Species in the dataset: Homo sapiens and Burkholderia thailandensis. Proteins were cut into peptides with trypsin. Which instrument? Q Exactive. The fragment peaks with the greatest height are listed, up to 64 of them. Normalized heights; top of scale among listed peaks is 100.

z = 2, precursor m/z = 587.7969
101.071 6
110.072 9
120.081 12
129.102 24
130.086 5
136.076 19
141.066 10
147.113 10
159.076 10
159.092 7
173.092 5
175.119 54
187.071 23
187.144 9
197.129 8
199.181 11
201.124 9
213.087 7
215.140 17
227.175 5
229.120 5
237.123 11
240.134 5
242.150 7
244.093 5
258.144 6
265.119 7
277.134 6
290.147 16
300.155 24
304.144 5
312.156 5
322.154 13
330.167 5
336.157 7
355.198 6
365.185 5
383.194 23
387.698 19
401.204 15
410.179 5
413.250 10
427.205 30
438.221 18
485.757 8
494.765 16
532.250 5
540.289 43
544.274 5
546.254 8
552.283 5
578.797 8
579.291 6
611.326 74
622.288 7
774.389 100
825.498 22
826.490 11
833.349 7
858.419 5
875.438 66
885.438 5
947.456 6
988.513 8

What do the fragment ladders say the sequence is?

Given a precursor m/z of 587.7969 and a charge of 2+, the neutral mass equals 1173.579 Da.

For the y series, read from the C-terminus and start from water plus a proton (19.018):
y1 175.119: +156.101 = R
y2 290.147: +115.028 = D
y3 427.205: +137.058 = H
y4 540.289: +113.084 = L/I
y5 611.326: +71.037 = A
y6 774.389: +163.063 = Y
y7 875.438: +101.049 = T
y8 988.513: +113.075 = L/I
Intact peptide (MH+) less the final y ion: 186.07 = a gap that may be W, or A + D, or E + G (this step gives no order)

b ladder, read from the N-terminal end, beginning with a proton (1.007):
b 187.071: +186.064 = a gap that may be W, or A + D, or E + G (this step gives no order)
b 300.155: +113.084 = L/I
b 401.204: +101.049 = T
b 885.438: +484.234 = residues left unassigned
From the final b ion to the whole peptide (MH+ minus water): 271.14 = a gap that may be D + R (this step gives no order)

Reading, N- to C-terminus: (186.064 Da)LTYALHDR (unresolved stretches are given as masses). L stands for leucine or isoleucine, which have the same mass.

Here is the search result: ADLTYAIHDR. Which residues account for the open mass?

AD accounts for the 186.064 gap (calc. 186.064).
Total: 1173.578 Da calculated, 1173.579 Da from the precursor.

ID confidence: 99%
Fragment annotation: 175.119 y1+ +R, 290.147 y2+ +D, 427.205 y3+ +H, 540.289 y4+ +I, 611.326 y5+ +A, 774.389 y6+ +Y, 387.698 y6++, 875.438 y7+ +T, 438.221 y7++, 988.513 y8+ +L, 494.765 y8++, 552.283 y9++ +D, 187.071 b2+ +AD, 300.155 b3+ +L, 401.204 b4+ +T, 885.438 b8+, 410.179 y3-NH3+, 858.419 y7-NH3+, 485.757 y8-H2O++, 383.194 b4-H2O+, 546.254 b5-H2O+, 159.076 a2+, 578.797 precursor-H2O++, 187.144 internal LT-CO, 197.129 internal LT-H2O, 201.124 internal DL-CO, 215.140 internal LT, 229.120 internal DL, 237.123 internal TY-CO, 265.119 internal TY, 312.156 internal DLT-H2O, 330.167 internal DLT, 336.157 internal TYA, 110.072 imm H, 136.076 imm Y